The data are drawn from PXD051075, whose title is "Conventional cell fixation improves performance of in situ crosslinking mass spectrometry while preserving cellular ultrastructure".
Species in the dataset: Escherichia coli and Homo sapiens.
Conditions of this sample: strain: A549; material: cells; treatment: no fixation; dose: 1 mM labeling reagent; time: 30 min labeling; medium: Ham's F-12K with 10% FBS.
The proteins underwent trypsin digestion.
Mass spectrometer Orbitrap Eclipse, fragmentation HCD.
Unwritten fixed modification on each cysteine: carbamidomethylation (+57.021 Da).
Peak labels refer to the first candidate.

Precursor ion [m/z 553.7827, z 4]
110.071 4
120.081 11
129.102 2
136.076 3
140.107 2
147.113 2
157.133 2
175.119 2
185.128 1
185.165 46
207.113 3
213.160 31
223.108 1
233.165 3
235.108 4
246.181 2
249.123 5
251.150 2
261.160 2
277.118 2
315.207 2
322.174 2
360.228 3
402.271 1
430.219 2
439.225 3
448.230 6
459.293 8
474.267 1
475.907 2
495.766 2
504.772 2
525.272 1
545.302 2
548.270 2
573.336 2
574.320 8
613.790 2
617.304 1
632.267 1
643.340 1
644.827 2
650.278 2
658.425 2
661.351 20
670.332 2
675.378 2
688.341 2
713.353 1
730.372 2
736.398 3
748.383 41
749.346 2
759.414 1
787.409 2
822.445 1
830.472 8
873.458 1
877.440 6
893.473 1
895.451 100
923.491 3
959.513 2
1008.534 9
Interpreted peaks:
175.12  y1 +R
474.27  y3 +K[+56.0262]D
573.34  y4 +V
736.40  y5 +Y
873.46  y6 +H
644.83  y10++
430.22  y10+++
713.35  y11++ +H
475.91  y11+++
617.30  b5
688.34  b6 +A
787.41  b7 +V
548.27  b10++ +HGN
613.79  b11++ +M
670.33  b12++ +L
759.41  a7
110.07  immonium H
136.08  immonium Y
Sequences that fit: {"ERPAYAVHGNMLHYVK[+56.0262]DR": 0.40}
Measured neutral mass: 2211.102 Da